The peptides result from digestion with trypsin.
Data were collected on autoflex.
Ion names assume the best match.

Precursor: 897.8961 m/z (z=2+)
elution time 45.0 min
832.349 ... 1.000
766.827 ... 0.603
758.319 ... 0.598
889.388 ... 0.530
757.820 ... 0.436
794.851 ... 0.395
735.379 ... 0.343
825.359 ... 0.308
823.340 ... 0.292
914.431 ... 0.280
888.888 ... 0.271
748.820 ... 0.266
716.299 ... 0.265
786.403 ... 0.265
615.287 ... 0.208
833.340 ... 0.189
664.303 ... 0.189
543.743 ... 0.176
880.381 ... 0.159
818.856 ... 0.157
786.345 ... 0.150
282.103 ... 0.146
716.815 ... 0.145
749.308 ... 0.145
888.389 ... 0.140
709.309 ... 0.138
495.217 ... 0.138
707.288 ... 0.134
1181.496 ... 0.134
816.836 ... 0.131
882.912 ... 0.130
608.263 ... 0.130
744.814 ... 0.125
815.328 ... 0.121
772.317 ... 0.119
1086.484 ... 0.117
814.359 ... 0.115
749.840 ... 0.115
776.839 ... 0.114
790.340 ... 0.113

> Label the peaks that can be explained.
709.309 → y6
790.340 → y14++
615.287 → b5
914.431 → b8
1086.484 → b10
543.743 → b10++
608.263 → b11++
716.299 → b13++
766.827 → b14++
832.349 → b15++
707.288 → b13-H2O++
757.820 → b14-H2O++
758.319 → b14-NH3++
823.340 → b15-H2O++
888.888 → parent-H2O++
889.388 → parent-NH3++

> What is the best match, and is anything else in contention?
SKDHFGLEGDEESTML
Probability correct: 99%
Other candidates: -

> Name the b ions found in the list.
b5, b8, b10, b11, b13, b14 and b15.

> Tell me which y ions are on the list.
y6 and y14.

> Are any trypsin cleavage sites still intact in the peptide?
The missed-cleavage count is 1, with no cut after K2.

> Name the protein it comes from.
Talin-1 (TLN1, Q9Y490), residues 405 to 420.